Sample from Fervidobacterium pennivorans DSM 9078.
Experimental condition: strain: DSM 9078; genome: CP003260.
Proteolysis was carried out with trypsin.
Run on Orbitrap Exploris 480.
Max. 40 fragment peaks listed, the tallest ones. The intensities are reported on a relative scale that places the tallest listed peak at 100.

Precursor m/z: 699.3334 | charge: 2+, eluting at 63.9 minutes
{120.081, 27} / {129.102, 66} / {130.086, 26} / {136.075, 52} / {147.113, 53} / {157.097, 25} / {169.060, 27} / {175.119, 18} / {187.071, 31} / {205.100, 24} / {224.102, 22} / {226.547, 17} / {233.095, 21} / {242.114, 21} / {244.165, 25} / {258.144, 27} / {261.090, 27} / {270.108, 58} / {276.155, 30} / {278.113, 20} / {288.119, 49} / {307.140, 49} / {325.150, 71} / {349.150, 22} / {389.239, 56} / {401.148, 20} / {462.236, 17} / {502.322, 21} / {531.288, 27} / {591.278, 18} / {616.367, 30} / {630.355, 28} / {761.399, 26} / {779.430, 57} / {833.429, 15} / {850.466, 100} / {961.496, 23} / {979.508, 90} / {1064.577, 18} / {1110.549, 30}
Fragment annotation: 147.11 (y1), 276.16 (y2), 389.24 (y3), 502.32 (y4), 616.37 (y5), 779.43 (y6), 850.47 (y7), 979.51 (y8), 1110.55 (y9), 187.07 (b2), 288.12 (b3), 129.10 (y1-H2O), 130.09 (y1-NH3), 258.14 (y2-H2O), 961.50 (y8-H2O), 169.06 (b2-H2O), 270.11 (b3-H2O), 401.15 (b4-H2O), 205.10 (int. TM-CO), 233.10 (int. TM), 261.09 (int. MQ[Deamidated]), 278.11 (int. YN), 349.15 (int. AYN), 462.24 (int. AYNI), 136.08 (Y immonium)
Assignment: EGTMQ[Deamidated]AYNILEK
Confidence: firm
Theoretical neutral mass: 1396.6544 Da
Mass error: -1.6 ppm
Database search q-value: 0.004
From protein: NADH:ubiquinone oxidoreductase, NADH-binding (51 kD) subunit (Ferpe_0861, H9UBT2)
Precursor neutral mass: 1396.652 Da